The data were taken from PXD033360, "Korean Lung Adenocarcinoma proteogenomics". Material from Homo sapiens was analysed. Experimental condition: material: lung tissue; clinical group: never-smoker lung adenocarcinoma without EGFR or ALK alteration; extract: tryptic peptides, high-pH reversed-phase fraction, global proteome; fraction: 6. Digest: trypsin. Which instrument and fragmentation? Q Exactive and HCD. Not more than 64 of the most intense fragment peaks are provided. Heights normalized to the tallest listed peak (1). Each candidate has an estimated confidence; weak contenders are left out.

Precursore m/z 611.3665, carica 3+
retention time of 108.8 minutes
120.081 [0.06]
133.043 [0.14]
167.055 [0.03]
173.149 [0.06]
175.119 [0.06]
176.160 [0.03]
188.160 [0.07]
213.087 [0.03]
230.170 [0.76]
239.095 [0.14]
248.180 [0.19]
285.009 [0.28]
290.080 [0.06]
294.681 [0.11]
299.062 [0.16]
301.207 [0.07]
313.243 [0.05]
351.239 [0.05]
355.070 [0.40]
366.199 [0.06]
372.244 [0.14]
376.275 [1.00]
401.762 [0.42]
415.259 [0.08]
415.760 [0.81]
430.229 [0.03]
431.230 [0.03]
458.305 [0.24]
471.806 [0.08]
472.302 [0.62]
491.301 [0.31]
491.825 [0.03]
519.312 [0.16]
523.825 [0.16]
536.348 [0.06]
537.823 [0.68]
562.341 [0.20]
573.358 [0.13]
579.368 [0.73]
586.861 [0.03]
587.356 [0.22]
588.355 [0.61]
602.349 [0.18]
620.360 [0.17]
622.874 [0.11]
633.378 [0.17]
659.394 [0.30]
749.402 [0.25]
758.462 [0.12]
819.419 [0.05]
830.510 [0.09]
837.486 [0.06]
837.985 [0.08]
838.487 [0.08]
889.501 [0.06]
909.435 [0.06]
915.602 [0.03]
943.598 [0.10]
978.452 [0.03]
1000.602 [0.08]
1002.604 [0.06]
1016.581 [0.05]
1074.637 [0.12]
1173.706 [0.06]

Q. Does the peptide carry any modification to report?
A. Affirmative: a TMT 6/10/11-plex tag on the N-terminus, a TMT 6/10/11-plex tag on K1 and a TMT 6/10/11-plex tag on K10.

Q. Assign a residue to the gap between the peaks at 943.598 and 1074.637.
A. That is a gap of 131.039, so it matches methionine (M) (residue mass 131.040).

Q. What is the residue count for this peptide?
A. The peptide is 10 residues long.

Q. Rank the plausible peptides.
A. (tmt)-K(tmt)NEIMVAPDK(tmt)
Match confidence: 99%

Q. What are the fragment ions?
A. 213.087 = PD internal; 230.170 = intact tag; 294.681 = y3 2+; 351.239 = b2 2+; 376.275 = y1; 415.760 = b3 2+; 472.302 = b4 2+; 491.301 = y2; 537.823 = b5 2+; 587.356 = b6 2+; 588.355 = y3; 622.874 = b7 2+; 659.394 = y4; 758.462 = y5; 830.510 = b3; 889.501 = y6; 915.602 = a4; 943.598 = b4; 1074.637 = b5; 1173.706 = b6

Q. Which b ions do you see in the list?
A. b2, b3, b4, b5, b6 and b7.

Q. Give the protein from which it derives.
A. Dynein light chain roadblock-type 1 (DYNLRB1, Q9NP97), residues 75 to 84.

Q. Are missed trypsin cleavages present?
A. 1: after K1.

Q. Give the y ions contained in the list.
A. y1, y2, y3, y4, y5 and y6.